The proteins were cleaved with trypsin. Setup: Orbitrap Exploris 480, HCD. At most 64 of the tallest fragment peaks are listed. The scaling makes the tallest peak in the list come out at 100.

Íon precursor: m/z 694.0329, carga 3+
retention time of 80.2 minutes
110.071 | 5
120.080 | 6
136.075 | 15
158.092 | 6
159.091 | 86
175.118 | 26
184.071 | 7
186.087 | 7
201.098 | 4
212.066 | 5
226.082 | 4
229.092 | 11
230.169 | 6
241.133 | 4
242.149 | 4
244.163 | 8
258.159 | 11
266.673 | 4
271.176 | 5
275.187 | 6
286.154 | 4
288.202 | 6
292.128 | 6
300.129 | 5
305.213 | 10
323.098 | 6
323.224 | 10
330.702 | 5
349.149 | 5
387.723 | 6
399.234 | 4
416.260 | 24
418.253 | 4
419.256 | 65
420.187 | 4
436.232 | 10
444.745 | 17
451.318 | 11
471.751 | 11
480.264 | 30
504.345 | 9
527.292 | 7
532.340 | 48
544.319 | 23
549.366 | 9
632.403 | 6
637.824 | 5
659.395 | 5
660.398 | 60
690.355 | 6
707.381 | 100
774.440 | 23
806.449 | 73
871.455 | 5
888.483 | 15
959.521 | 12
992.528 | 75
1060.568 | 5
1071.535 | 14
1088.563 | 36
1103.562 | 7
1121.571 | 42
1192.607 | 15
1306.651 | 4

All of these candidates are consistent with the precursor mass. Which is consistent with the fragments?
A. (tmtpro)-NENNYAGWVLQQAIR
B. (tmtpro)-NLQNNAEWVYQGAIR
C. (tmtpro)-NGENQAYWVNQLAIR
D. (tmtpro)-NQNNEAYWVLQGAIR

It is B, (tmtpro)-NLQNNAEWVYQGAIR. Tally of matched b and y ions: 3 for A, 17 for B, 3 for C and 5 for D.

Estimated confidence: 99%
Assignments: 707.38: y6 | 159.09: W immonium | 992.53: y8 | 806.45: y7 | 419.26: b1 | 660.40: b3 | 532.34: b2 | 1121.57: y9 | 1088.56: b7 | 175.12: y1 | 416.26: y4 | 774.44: b4 | 544.32: y5 | 888.48: b5 | 1192.61: y10 | 136.08: Y immonium | 1071.54: b7-NH3 | 959.52: b6 | 229.09: internal-NN | 258.16: internal-WV-CO | 305.21: whole tag | 504.35: a2 | 527.29: y5-NH3 | 1103.56: y9-H2O | 186.09: internal-NA | 632.40: a3 | 158.09: y1-NH3 | 690.36: y6-NH3 | 288.20: y2 | 292.13: internal-YQ | 349.15: internal-YQG | 271.18: y2-NH3 | 300.13: internal-NNA | 1060.57: a7 | 871.46: b5-NH3 | 286.15: internal-WV | 399.23: y4-NH3 | 1306.65: y11 | 242.15: internal-LQ | 201.10: internal-NN-CO | 420.19: internal-YQGA